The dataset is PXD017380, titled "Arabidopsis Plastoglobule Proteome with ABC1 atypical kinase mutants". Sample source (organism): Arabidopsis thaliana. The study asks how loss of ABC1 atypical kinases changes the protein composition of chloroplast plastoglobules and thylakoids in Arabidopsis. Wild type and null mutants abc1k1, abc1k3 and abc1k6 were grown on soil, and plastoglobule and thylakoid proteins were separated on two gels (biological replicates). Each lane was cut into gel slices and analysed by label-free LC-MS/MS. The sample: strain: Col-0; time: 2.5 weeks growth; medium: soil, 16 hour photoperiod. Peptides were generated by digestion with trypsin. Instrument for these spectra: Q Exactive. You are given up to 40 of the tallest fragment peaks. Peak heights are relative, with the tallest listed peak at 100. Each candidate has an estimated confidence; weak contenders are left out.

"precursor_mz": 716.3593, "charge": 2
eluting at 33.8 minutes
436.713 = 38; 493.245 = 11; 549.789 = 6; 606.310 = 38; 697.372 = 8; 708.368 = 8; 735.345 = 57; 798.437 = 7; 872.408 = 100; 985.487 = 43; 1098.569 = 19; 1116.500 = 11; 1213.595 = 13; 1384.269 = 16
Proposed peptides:
#1 AFDLLHEGTC(cam)LR 0.99
Modified residues: carbamidomethylation on C10
Formula: C62H98N18O19S
Calculated mass: 1430.6976 Da
Matched intensity: 89%
Bond coverage: 6 of 11
Precursor neutral mass: 1430.704 Da
Residues whose order the peaks leave open: A1-F2, G8-R12
Ions assigned:
606.310	y5
735.345	y6
872.408	y7
436.713	y7^2
985.487	y8
493.245	y8^2
1098.569	y9
549.789	y9^2
1213.595	y10
697.372	b6